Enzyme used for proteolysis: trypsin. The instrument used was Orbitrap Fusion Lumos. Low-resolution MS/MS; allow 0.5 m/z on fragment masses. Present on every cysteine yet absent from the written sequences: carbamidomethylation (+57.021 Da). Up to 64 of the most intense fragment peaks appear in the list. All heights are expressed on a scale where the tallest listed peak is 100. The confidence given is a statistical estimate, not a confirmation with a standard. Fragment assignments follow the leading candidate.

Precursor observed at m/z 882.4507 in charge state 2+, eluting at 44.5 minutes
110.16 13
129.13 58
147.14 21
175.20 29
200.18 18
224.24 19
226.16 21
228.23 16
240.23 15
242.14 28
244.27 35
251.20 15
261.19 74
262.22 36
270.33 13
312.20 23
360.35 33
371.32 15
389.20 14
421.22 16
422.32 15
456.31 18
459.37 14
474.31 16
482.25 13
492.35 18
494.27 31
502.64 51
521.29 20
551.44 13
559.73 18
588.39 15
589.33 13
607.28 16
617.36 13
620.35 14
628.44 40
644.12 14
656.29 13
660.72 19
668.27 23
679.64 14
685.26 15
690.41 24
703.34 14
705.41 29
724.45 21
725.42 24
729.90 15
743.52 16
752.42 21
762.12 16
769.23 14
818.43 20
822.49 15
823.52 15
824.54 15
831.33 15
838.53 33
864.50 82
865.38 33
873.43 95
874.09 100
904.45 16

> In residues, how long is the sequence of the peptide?
The peptide is 14 residues long.

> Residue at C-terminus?
K, that is, lysine.

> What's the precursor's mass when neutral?
1762.887 Da [(m/z − 1.00728) × 2].

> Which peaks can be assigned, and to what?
{"147.14": "y(1)", "261.19": "y(2)", "360.35": "y(3)", "459.37": "y(4)", "588.39": "y(5)", "703.34": "y(6)", "831.33": "y(7)", "705.41": "y(11) 2+", "762.12": "y(12) 2+", "242.14": "b(2)", "492.35": "b(4)", "607.28": "b(5)", "129.13": "y(1)-H2O", "224.24": "b(2)-H2O", "474.31": "b(4)-H2O", "752.42": "b(6)-H2O", "873.43": "parent-H2O 2+", "110.16": "imm. H"}

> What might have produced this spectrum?
(+42.01)-AKLHDYYKDEVVNK 0.98

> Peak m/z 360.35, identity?
The peak at m/z 360.35 comes from y(3), that is, the last 3 residues (VNK), charge 1+.

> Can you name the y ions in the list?
y1, y2, y3, y4, y5, y6, y7, y11 and y12.

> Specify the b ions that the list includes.
b2, b4 and b5.